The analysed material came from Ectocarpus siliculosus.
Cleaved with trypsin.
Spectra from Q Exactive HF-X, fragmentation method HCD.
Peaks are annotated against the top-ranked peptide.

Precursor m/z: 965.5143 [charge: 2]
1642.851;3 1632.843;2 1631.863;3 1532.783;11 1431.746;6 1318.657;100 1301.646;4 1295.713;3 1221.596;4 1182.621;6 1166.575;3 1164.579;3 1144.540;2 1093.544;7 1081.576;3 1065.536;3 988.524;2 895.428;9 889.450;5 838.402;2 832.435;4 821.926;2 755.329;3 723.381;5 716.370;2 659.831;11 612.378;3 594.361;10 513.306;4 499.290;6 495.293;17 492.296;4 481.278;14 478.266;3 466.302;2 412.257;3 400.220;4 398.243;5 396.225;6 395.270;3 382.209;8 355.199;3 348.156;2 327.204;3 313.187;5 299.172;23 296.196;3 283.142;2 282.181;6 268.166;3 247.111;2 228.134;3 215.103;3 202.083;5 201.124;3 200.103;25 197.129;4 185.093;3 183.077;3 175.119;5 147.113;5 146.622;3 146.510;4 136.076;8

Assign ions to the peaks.
- 175.119: y1
- 492.296: y4
- 832.435: y8
- 889.450: y9
- 1093.544: y11
- 1164.579: y12
- 1221.596: y13
- 1318.657: y14
- 659.831: y14²⁺
- 1431.746: y15
- 716.370: y15²⁺
- 1532.783: y16
- 1631.863: y17
- 200.103: b2
- 299.172: b3
- 398.243: b4
- 499.290: b5
- 612.378: b6
- 1642.851: b18
- 1301.646: y14-NH3
- 183.077: b2-NH3
- 481.278: b5-H2O
- 594.361: b6-H2O
- 1081.576: b12-NH3
- 201.124: int VT
- 228.134: int QV
- 268.166: int IPG
- 283.142: int PGAG
- 327.204: int QVV

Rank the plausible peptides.
AQVVTIPGAGFGPGGEGFLR (99%)

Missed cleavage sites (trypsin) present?
Missed cleavages: none.

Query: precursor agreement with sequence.
theoretical_mz=965.5127; error=+1.7 ppm.

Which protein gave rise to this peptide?
LL-diaminopimelate aminotransferase diaminopimelate aminotransferase (DAPAT, D7FJC6), residues 427 to 446.